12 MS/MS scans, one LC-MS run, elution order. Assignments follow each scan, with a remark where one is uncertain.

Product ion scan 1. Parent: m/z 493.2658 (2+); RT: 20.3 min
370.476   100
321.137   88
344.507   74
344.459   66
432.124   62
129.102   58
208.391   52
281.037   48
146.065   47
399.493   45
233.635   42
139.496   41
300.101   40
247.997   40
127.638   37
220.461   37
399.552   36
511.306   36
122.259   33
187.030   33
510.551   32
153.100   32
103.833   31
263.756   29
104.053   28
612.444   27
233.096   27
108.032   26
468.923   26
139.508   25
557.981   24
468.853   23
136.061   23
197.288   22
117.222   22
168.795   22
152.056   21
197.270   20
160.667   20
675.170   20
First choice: METIAKHR
How sure: about even
Alternatives: nothing close
Neutral mass: 984.517 Da
Ion assignments:
y(4)	511.306
imm. M	104.053
a(2)	233.096

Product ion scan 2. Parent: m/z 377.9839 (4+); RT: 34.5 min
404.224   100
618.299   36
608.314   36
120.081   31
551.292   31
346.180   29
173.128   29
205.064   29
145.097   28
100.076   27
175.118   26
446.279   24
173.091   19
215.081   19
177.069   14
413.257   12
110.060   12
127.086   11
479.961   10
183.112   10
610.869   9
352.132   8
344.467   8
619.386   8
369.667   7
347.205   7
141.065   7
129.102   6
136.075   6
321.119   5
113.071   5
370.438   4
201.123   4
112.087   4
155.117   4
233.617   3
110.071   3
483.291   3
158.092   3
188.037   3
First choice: ATVNQLVRKPRAR
How sure: highly likely
Alternatives: nothing close
Precursor error: +0.4 ppm | Matched intensity: 22% | Neutral mass: 1507.906 Da
Ion assignments:
a(2)	145.097
y(1)	175.118
y(11)³⁺	446.279
b(2)	173.091
y(10)³⁺	413.257
y(12)³⁺	479.961
y(10)-NH3²⁺	610.869
y(10)²⁺	619.386
imm. R-NH3	112.087
y(1)-NH3	158.092
Probably co-isolated: M[+15.9949]GFGATR, charge 2, m/z 378.18; its peaks: b(2) 205.064, y(3) 347.205, b(3) 352.132, y(4) 404.224, y(5) 551.292, y(6) 608.314

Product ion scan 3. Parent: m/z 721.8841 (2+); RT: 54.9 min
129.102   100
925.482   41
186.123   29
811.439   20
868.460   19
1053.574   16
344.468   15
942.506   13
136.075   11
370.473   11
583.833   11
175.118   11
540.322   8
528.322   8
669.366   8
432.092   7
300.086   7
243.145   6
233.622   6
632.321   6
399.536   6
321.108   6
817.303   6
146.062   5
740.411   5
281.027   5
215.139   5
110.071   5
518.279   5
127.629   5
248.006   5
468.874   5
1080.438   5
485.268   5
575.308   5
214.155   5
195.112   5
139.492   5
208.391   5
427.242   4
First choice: GARAAIEAAGGKIEE
How sure: almost certain
Alternatives: nothing close
Precursor error: +0.8 ppm | Matched intensity: 34% | Neutral mass: 1441.754 Da
Ion assignments:
b(11)	925.482
b(9)	811.439
b(10)	868.460
b(12)	1053.574
b(13)²⁺	583.833
b(6)	540.322
b(7)	669.366
GGK internal	243.145
y(6)	632.321
b(8)	740.411
y(4)	518.279
y(5)	575.308
b(5)	427.242

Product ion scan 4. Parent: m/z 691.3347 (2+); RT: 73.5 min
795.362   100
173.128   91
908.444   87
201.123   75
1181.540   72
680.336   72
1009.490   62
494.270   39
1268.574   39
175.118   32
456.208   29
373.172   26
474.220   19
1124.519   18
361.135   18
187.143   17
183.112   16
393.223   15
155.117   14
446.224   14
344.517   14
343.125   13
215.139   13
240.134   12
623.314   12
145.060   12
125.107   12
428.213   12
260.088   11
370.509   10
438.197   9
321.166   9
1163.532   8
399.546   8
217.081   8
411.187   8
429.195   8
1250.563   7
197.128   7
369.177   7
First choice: LSGDTLDGETAFR
How sure: almost certain
Alternatives: nothing close
Precursor error: +2.0 ppm | Matched intensity: 88% | Neutral mass: 1380.655 Da
Ion assignments:
y(7)	795.362
a(2)	173.128
y(8)	908.444
b(2)	201.123
y(11)	1181.540
y(6)	680.336
y(9)	1009.490
y(4)	494.270
y(12)	1268.574
y(1)	175.118
b(5)-H2O	456.208
b(4)	373.172
b(5)	474.220
y(10)	1124.519
SGDT internal	361.135
TL-CO internal	187.143
b(2)-H2O	183.112
y(3)	393.223
a(5)	446.224
TL internal	215.139
b(3)-H2O	240.134
y(5)	623.314
SG internal	145.060
SGD internal	260.088
y(11)-H2O	1163.532
DT internal	217.081
y(12)-H2O	1250.563
TL-H2O internal	197.128

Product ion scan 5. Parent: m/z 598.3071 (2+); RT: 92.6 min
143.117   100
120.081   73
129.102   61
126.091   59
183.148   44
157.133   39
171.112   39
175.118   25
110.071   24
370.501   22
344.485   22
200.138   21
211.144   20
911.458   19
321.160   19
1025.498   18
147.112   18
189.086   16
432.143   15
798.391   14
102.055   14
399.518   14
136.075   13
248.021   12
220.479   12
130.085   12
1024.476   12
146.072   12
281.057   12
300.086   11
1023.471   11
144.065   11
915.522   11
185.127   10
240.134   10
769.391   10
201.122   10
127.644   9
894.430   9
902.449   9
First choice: DTPILTFM[+15.9949]NK
How sure: about even
Alternatives: nothing close
Neutral mass: 1194.600 Da
Ion assignments:
imm. F	120.081
y(1)-H2O	129.102
y(1)	147.112
a(2)	189.086
y(1)-NH3	130.085
y(6)	769.391

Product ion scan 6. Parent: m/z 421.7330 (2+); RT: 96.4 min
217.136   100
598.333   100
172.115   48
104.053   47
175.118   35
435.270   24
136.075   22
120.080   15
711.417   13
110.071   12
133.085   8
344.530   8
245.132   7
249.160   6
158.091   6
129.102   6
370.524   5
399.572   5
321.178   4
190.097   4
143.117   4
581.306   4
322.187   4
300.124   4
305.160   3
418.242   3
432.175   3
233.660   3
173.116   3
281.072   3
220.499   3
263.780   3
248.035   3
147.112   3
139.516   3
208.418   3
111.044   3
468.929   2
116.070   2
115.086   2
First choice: AHLLM[+15.9949]NK
How sure: highly likely
Alternatives: nothing close
Precursor error: +4.1 ppm | Matched intensity: 18% | Neutral mass: 841.451 Da
Ion assignments:
imm. M	104.053
b(4)	435.270
imm. H	110.071
y(1)-H2O	129.102
b(3)	322.187
y(1)	147.112

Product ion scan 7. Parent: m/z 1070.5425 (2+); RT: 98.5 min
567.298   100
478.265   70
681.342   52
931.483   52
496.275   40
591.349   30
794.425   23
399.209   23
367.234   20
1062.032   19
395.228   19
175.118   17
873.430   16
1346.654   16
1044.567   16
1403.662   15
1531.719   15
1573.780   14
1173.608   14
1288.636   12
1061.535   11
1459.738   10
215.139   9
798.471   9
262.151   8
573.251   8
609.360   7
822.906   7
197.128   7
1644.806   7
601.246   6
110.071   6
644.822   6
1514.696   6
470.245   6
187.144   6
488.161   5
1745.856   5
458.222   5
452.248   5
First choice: [-17.0265]-QGLITLQDDELHINPAHSR
How sure: almost certain
Alternatives: nothing close
Precursor error: -0.2 ppm | Matched intensity: 96% | Neutral mass: 2139.070 Da
Ion assignments:
y(5)	567.298
b(5)-H2O	478.265
y(6)	681.342
y(8)	931.483
b(5)	496.275
b(6)-H2O	591.349
y(7)	794.425
y(3)	399.209
a(4)	367.234
p-NH3²⁺	1062.032
b(4)	395.228
y(1)	175.118
y(15)²⁺	873.430
b(12)	1346.654
y(9)	1044.567
y(12)	1403.662
y(13)	1531.719
b(14)	1573.780
y(10)	1173.608
y(11)	1288.636
p-H2O²⁺	1061.535
b(13)	1459.738
IT internal	215.139
y(2)	262.151
b(6)	609.360
y(14)²⁺	822.906
IT-H2O internal	197.128
y(14)	1644.806
imm. H	110.071
y(11)²⁺	644.822
y(13)-NH3	1514.696
y(4)	470.245
IT-CO internal	187.144
QDDE internal	488.161
y(15)	1745.856
TLQD internal	458.222

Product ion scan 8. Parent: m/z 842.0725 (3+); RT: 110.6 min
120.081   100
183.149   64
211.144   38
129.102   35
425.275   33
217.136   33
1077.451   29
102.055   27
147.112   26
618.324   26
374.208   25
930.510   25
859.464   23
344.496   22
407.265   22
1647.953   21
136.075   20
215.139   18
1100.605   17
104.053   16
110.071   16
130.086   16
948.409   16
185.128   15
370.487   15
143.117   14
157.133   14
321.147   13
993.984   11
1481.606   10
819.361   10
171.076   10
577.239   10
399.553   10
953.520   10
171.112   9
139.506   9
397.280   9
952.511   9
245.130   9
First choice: HEYFIEEEFEAGLALQGWEVK
How sure: almost certain
Alternatives: nothing close
Precursor error: -0.1 ppm | Matched intensity: 54% | Neutral mass: 2523.196 Da
Ion assignments:
imm. F	120.081
y(1)-H2O	129.102
b(8)	1077.451
imm. E	102.055
y(1)	147.112
y(5)	618.324
y(8)	930.510
y(7)	859.464
imm. Y	136.075
y(10)	1100.605
imm. H	110.071
y(1)-NH3	130.086
b(7)	948.409
LA internal	185.128
GL-CO internal	143.117
LA-CO internal	157.133
b(12)	1481.606
b(6)	819.361
b(4)	577.239
GL internal	171.112

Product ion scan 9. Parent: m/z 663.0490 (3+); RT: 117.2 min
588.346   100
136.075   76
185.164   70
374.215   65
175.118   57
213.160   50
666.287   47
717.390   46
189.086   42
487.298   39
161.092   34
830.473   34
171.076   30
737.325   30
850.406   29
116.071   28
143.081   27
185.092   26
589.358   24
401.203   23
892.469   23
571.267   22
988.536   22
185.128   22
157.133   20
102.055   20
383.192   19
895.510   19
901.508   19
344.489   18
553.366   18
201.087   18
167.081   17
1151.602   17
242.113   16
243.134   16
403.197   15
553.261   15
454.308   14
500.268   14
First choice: LVLGAVILGSTLLAGCSSNAK
How sure: highly likely
Alternatives: nothing close
Precursor error: +3.4 ppm | Matched intensity: 21% | Neutral mass: 1986.125 Da
Ion assignments:
a(2)	185.164
b(2)	213.160
y(7)	666.287
y(8)	737.325
y(9)	850.406
b(6)	553.366
b(5)	454.308

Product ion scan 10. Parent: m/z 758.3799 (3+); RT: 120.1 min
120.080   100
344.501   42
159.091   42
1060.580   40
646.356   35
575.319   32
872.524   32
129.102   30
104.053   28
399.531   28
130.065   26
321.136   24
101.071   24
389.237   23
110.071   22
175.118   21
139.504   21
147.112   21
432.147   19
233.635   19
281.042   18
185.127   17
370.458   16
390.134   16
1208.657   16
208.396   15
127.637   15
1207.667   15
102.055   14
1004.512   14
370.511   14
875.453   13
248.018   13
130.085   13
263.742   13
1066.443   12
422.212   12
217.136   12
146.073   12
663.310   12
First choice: ANHVGDWGTQFGMLIAWLEK
How sure: highly likely
Alternatives: nothing close
Precursor error: +3.5 ppm | Matched intensity: 55% | Neutral mass: 2272.118 Da
Ion assignments:
imm. F	120.080
imm. W	159.091
y(9)	1060.580
y(5)	646.356
y(4)	575.319
y(7)	872.524
y(1)-H2O	129.102
imm. M	104.053
imm. Q	101.071
y(3)	389.237
imm. H	110.071
y(1)	147.112
IA internal	185.127
y(10)	1207.667
imm. E	102.055
y(1)-NH3	130.085
b(4)	422.212

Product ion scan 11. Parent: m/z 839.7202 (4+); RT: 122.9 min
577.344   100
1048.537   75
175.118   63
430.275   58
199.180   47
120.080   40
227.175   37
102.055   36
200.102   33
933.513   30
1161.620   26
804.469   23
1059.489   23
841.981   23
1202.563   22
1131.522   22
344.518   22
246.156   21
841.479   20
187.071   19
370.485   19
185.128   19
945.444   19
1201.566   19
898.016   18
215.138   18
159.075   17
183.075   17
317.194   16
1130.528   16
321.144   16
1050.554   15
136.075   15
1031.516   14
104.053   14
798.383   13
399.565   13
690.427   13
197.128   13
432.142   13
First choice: LLAQKLKDMALEDVLIITGELDENLFLAAR
How sure: highly likely
Alternatives: nothing close
Precursor error: +1.3 ppm | Matched intensity: 72% | Neutral mass: 3354.852 Da
Ion assignments:
y(5)	577.344
y(9)	1048.537
y(1)	175.118
y(4)	430.275
a(2)	199.180
imm. F	120.080
b(2)	227.175
imm. E	102.055
y(8)	933.513
y(10)	1161.620
y(7)	804.469
b(15)²⁺+i	841.981
y(2)	246.156
b(15)²⁺	841.479
GE internal	187.071
LA internal	185.128
b(16)²⁺	898.016
IT internal	215.138
TG internal	159.075
y(3)	317.194
y(9)-NH3	1031.516
imm. M	104.053
y(6)	690.427
IT-H2O internal	197.128
Probably co-isolated: AQQNAIALMEEIAANFSYEMIR, charge 3, m/z 838.41; its peaks: b(2) 200.102, y(6) 798.383, y(7) 945.444, y(8) 1059.489, y(9) 1130.528, y(10) 1201.566

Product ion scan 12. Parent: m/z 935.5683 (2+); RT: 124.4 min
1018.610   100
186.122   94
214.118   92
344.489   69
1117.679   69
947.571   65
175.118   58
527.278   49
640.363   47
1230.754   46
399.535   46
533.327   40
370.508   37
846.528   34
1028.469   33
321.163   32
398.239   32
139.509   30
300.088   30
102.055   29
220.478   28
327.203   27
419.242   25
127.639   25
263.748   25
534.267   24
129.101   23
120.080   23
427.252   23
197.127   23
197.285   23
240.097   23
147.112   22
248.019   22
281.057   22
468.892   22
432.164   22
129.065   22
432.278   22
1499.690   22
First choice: NVLAELLVATSLLTATLK
How sure: almost certain
Alternatives: nothing close
Precursor error: +1.8 ppm | Matched intensity: 54% | Neutral mass: 1869.122 Da
Ion assignments:
y(10)	1018.610
a(2)	186.122
b(2)	214.118
y(11)	1117.679
y(9)	947.571
b(5)	527.278
b(6)	640.363
y(12)	1230.754
y(5)	533.327
y(8)	846.528
b(4)	398.239
imm. E	102.055
b(3)	327.203
y(1)-H2O	129.101
LAEL internal	427.252
y(1)	147.112
y(4)	432.278

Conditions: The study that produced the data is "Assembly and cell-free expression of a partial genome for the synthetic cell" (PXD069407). PURE reactions (37 °C, 16 h) digested overnight with trypsin in ammonium bicarbonate; nano-LC C18 (50 cm, 105 min gradient) on Q Exactive Plus, data-dependent top-10 HCD. Sample conditions: material: cell-free expression reaction (PURE system); time: 16 h at 37 °C; extract: tryptic digest. The proteins were cleaved with trypsin.